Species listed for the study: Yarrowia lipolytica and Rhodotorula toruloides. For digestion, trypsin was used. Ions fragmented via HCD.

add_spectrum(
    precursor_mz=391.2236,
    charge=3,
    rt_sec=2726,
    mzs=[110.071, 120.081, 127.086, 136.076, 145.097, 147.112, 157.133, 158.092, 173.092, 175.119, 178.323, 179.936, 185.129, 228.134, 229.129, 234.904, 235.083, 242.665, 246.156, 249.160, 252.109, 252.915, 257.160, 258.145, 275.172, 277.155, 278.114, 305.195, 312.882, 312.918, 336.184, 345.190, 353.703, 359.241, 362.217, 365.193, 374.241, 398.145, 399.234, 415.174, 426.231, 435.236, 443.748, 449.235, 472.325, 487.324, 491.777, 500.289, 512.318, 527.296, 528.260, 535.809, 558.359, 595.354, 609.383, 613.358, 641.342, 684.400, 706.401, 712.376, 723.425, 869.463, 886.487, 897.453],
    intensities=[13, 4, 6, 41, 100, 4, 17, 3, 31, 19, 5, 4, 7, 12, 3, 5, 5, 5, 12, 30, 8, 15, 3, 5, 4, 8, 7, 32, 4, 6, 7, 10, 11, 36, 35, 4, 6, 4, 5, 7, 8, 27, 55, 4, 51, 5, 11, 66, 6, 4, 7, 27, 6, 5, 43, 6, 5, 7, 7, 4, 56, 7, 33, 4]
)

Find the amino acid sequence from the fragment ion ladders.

Precursor: m/z 391.2236; charge: 3+; neutral mass: 1170.649 Da.

The y-ion series, read from the C-terminus, with a start of 19.018 (water plus a proton):
y1 175.119: +156.101 = R
y2 246.156: +71.037 = A
y3 359.241: +113.085 = L/I
y4 472.325: +113.084 = L/I
y5 609.383: +137.058 = H
y6 723.425: +114.042 = N
y7 886.487: +163.062 = Y
Intact peptide (MH+) less the final y ion: 285.17 = unidentified residues

b-ion series, N-terminus onward, starting at 1.007 (a proton):
b2 173.092: +172.085 = a gap that fits A + T (order open)
b4 449.235: +276.143 = a gap that fits L/I + Y (order open)

Given the precursor mass, the b ion at 173.092 and the y ion at 886.487 break bonds that are 113.08 apart: L/I

Together the steps give [gap 172.085]LYNHLLAR, with each open stretch written as its mass. Leu and Ile weigh the same, so both are written L.

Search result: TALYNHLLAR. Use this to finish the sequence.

172.085 Da is TA, whose residues add up to 172.085.
Its calculated mass is 1170.651 Da, and the precursor gives 1170.649.

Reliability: very strong, 99%
Peak annotations:
mz,ion
145.097,a2
500.289,y8²⁺
723.425,y6
443.748,y7²⁺
472.325,y4
609.383,y5
136.076,Imm-Y
359.241,y3
362.217,y6²⁺
886.487,y7
305.195,y5²⁺
173.092,b2
249.160,internal LY-CO
535.809,y9²⁺
435.236,y7-NH3²⁺
175.119,y1
157.133,internal AL-CO
110.071,Imm-H
246.156,y2
491.777,y8-NH3²⁺
353.703,y6-NH3²⁺
277.155,internal LY
252.109,internal NH
706.401,y6-NH3
415.174,internal YNH
185.129,internal AL
278.114,internal YN
869.463,y7-NH3
528.260,internal LYNH
527.296,y9-NH3²⁺
365.193,internal NHL
449.235,b4
158.092,y1-NH3
229.129,y2-NH3